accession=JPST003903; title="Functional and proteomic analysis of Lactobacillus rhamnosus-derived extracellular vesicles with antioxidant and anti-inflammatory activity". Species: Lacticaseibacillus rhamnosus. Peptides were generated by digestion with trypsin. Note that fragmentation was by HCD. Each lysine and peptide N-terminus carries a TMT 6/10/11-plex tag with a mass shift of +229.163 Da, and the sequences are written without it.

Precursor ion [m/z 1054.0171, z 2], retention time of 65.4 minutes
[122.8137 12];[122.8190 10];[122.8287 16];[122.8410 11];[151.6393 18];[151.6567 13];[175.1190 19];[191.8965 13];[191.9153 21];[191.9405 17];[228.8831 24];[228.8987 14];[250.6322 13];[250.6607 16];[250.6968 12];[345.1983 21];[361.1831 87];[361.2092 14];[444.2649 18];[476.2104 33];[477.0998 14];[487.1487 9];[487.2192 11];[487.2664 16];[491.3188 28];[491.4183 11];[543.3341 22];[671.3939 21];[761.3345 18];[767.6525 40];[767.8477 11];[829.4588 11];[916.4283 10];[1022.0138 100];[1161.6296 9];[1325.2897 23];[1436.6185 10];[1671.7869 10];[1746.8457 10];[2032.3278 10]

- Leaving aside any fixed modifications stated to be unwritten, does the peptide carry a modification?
  The answer is yes: oxidation on M8 and deamidation on N14.

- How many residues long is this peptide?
  The peptide is 17 residues long.

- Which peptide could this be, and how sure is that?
  1. DVVQGTSM[Oxidation]QPTLEN[Deamidated]GER (99%)

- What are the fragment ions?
  - 1022.0138: parent-CH4SO^2+
- 361.1831: y3
- 476.2104: y4
- 543.3341: b3
- 671.3939: b4
- 345.1983: b1
- 175.1190: y1
- 444.2649: b2
- 829.4588: b6
- 1436.6185: y13
- 1746.8457: b14
- 916.4283: y8

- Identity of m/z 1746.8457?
  Ion: b14. m/z: 1746.8457. Corresponds to the first 14 residues (DVVQGTSMQPTLEN), charge 1+.

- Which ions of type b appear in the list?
  b1, b2, b3, b4, b6 and b14.